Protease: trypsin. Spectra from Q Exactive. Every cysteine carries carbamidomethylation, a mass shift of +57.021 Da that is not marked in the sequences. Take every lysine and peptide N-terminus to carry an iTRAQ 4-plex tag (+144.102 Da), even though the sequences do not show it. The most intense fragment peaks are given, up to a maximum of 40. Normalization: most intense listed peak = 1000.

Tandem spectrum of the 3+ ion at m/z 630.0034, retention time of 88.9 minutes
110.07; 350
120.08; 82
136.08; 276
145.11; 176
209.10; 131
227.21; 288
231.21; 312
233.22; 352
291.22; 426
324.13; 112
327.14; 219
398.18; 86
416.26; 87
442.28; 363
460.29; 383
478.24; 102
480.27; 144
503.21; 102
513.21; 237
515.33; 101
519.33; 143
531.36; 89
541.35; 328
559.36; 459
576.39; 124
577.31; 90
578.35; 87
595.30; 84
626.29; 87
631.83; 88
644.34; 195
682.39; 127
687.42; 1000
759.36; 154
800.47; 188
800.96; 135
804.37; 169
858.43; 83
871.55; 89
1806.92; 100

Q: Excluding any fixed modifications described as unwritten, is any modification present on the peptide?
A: Yes, the peptide carries deamidation on N12.

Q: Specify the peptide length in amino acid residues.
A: It has 16 residues.

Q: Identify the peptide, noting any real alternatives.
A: ITTVQLAIDYIN[Deamidated]AHNG
P(correct): 0.98
Other candidates: none found

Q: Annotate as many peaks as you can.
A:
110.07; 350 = immonium H
120.08; 82 = none
136.08; 276 = immonium Y
145.11; 176 = whole tag
209.10; 131 = int. AH
227.21; 288 = none
231.21; 312 = none
233.22; 352 = none
291.22; 426 = none
324.13; 112 = int. N[Deamidated]AH
327.14; 219 = y3
398.18; 86 = y4
416.26; 87 = none
442.28; 363 = b3-18
460.29; 383 = b3
478.24; 102 = none
480.27; 144 = none
503.21; 102 = none
513.21; 237 = y5
515.33; 101 = none
519.33; 143 = none
531.36; 89 = a4
541.35; 328 = b4-18
559.36; 459 = b4
576.39; 124 = none
577.31; 90 = none
578.35; 87 = none
595.30; 84 = none
626.29; 87 = y6
631.83; 88 = none
644.34; 195 = none
682.39; 127 = none
687.42; 1000 = b5
759.36; 154 = none
800.47; 188 = none
800.96; 135 = none
804.37; 169 = none
858.43; 83 = none
871.55; 89 = none
1806.92; 100 = none

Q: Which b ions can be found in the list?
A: b3, b4 and b5.

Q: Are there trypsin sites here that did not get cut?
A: There are none.

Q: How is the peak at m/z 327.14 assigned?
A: The peak at m/z 327.14 belongs to y3, i.e. the last 3 residues (HNG), charge 1+.